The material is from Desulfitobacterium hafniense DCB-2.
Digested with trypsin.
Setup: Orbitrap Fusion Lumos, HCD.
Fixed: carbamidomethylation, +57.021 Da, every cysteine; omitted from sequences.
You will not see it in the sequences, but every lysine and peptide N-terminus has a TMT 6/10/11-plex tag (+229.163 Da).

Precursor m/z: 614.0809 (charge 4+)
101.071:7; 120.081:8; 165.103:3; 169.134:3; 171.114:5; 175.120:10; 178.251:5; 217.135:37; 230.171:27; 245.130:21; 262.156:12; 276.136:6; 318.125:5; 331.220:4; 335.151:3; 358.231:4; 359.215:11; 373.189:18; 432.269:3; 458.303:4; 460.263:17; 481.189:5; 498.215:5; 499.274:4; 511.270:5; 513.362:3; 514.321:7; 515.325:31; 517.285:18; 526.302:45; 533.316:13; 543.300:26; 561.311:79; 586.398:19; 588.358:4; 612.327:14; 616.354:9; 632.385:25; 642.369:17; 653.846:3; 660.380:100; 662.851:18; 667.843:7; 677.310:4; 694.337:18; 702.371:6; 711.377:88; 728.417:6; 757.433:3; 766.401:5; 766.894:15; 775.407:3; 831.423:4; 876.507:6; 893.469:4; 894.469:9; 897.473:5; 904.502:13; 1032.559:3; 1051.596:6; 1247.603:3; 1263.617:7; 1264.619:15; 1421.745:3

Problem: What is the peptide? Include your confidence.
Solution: ETTVPFQPTGDKPVYCR 99%

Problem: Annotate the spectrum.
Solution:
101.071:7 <imm Q>; 120.081:8 <imm F>; 165.103:3 <unknown>; 169.134:3 <unknown>; 171.114:5 <unknown>; 175.120:10 <y1>; 178.251:5 <unknown>; 217.135:37 <internal PF-CO>; 230.171:27 <intact tag>; 245.130:21 <internal PF>; 262.156:12 <unknown>; 276.136:6 <internal FQ>; 318.125:5 <y2-NH3>; 331.220:4 <a1>; 335.151:3 <y2>; 358.231:4 <unknown>; 359.215:11 <b1>; 373.189:18 <internal PFQ>; 432.269:3 <a2>; 458.303:4 <unknown>; 460.263:17 <b2>; 481.189:5 <y3-NH3>; 498.215:5 <y3>; 499.274:4 <unknown>; 511.270:5 <unknown>; 513.362:3 <unknown>; 514.321:7 <unknown>; 515.325:31 <unknown>; 517.285:18 <unknown>; 526.302:45 <y6 2+>; 533.316:13 <a3>; 543.300:26 <b3-H2O>; 561.311:79 <b3>; 586.398:19 <unknown>; 588.358:4 <unknown>; 612.327:14 <y8 2+>; 616.354:9 <unknown>; 632.385:25 <a4>; 642.369:17 <b4-H2O>; 653.846:3 <y9-H2O 2+>; 660.380:100 <b4>; 662.851:18 <y9 2+>; 667.843:7 <unknown>; 677.310:4 <y5-NH3>; 694.337:18 <y5>; 702.371:6 <y10-H2O 2+>; 711.377:88 <y10 2+>; 728.417:6 <internal PTGDK>; 757.433:3 <b5>; 766.401:5 <y11-H2O 2+>; 766.894:15 <y11-NH3 2+>; 775.407:3 <y11 2+>; 831.423:4 <unknown>; 876.507:6 <a6>; 893.469:4 <unknown>; 894.469:9 <unknown>; 897.473:5 <y13 2+>; 904.502:13 <b6>; 1032.559:3 <b7>; 1051.596:6 <y6>; 1247.603:3 <unknown>; 1263.617:7 <unknown>; 1264.619:15 <unknown>; 1421.745:3 <y10>

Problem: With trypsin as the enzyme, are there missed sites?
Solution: The peptide contains none.

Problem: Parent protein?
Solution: Uncharacterized protein (Dhaf_1141, B8FZX6), residues 74 to 90.